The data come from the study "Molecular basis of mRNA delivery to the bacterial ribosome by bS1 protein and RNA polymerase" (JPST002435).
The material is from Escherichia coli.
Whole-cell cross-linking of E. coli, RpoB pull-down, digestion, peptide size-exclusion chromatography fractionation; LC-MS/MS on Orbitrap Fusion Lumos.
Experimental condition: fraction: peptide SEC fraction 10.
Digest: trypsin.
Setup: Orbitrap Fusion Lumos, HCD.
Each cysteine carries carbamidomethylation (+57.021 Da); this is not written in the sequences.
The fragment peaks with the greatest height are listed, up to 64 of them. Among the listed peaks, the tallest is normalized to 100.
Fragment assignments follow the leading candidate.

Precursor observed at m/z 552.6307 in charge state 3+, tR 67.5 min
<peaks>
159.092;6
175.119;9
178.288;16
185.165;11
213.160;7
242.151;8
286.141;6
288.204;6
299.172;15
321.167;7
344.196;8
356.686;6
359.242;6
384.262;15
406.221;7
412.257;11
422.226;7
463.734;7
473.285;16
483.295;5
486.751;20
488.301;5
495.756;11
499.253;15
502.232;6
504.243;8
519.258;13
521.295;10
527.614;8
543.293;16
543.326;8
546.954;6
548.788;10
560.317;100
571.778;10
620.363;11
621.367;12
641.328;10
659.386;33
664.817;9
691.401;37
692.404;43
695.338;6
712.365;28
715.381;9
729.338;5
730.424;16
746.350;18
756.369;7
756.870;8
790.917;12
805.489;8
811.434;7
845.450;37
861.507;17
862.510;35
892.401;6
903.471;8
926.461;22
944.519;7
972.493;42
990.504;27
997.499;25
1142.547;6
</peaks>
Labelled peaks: y5 (560.317), y8 (845.450), y6 (659.386), b7 (712.365), b10 (997.499), b9 (926.461), y7 (730.424), y5-NH3 (543.293), y4 (473.285), internal IGQ (299.172), a2 (185.165), b6 (641.328), y1 (175.119), b8 (811.434), y9 (944.519), b2 (213.160), b7-NH3 (695.338), y2 (288.204), p-NH3³⁺ (546.954), internal AVD (286.141), y3 (359.242)
Best hit: VIGQNEAVDAVSNAIR - near certain
Mods: none; Molecular formula: C69H118N22O25; Precursor mass error: +3.9 ppm; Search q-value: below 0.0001; Protein: Chaperone protein ClpB (clpB, P63285); Species: Escherichia coli; Residues the ladder does not order: V1-I2, G3-E6